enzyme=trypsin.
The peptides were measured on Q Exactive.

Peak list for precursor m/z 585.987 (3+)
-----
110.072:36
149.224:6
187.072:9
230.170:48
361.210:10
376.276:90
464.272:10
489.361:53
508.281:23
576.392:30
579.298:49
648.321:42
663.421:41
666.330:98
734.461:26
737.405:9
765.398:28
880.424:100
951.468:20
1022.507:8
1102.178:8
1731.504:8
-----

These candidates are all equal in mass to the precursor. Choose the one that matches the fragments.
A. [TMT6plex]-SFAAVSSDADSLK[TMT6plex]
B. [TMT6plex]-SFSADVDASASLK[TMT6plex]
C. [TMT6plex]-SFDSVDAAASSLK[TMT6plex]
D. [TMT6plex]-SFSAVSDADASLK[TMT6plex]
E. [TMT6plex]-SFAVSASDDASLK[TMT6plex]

C: [TMT6plex]-SFDSVDAAASSLK[TMT6plex].

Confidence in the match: firm, 99%
Peaks accounted for: 187.072 is int DA; 230.170 is intact tag; 376.276 is y1; 464.272 is b2; 489.361 is y2; 576.392 is y3; 579.298 is b3; 648.321 is b4-18; 663.421 is y4; 666.330 is b4; 734.461 is y5; 737.405 is a5; 765.398 is b5; 880.424 is b6; 951.468 is b7; 1022.507 is b8